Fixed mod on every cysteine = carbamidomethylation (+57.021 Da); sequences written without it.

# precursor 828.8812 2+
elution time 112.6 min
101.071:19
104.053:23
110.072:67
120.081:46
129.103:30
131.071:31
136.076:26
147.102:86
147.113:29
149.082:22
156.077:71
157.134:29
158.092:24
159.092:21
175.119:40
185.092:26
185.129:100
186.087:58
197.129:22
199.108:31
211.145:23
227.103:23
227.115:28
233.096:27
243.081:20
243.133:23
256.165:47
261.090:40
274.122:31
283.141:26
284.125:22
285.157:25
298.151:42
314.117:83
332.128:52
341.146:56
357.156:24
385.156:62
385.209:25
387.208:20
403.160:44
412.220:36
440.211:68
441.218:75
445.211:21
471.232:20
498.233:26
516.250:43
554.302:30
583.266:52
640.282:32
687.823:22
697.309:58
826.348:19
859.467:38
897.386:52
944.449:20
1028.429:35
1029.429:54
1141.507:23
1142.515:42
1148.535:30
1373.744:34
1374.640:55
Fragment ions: immonium M at 104.053; immonium H at 110.072; y1 at 156.077; y2 at 227.115; a2 at 233.096; b2-18 at 243.081; int. AAL at 256.165; b2 at 261.090; int. MAA at 274.122; y3 at 298.151; b3-18 at 314.117; b3 at 332.128; int. EGGP at 341.146; int. PGMA at 357.156; b4-18 at 385.156; int. MAAL at 387.208; b4 at 403.160; int. LMAE at 445.211; b5-18 at 498.233; b5 at 516.250; y6 at 583.266; y7 at 640.282; y8 at 697.309; y9 at 826.348; y10 at 897.386; y11 at 1028.429; y12 at 1141.507
Candidate sequences:
- EMAALLMAEGGPGMAAH 99%
Mods: none
Molecular formula: C69H113N19O22S3
Precursor mass error: +0.5 ppm
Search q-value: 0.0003
Source protein: Flagellar associated protein (CHLRE_14g614850v5, A0A2K3CXH6)
Taxon: Chlamydomonas reinhardtii
Peptide ends: one end was not made by the enzyme

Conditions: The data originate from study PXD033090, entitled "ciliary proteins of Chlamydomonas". This sample is of Chlamydomonas reinhardtii origin. Recorded for this sample: strain: 21gr (CC-1690, mt+); genotype: wild type; material: cilia. Digestion protease: trypsin. Measured on Q Exactive HF (HCD).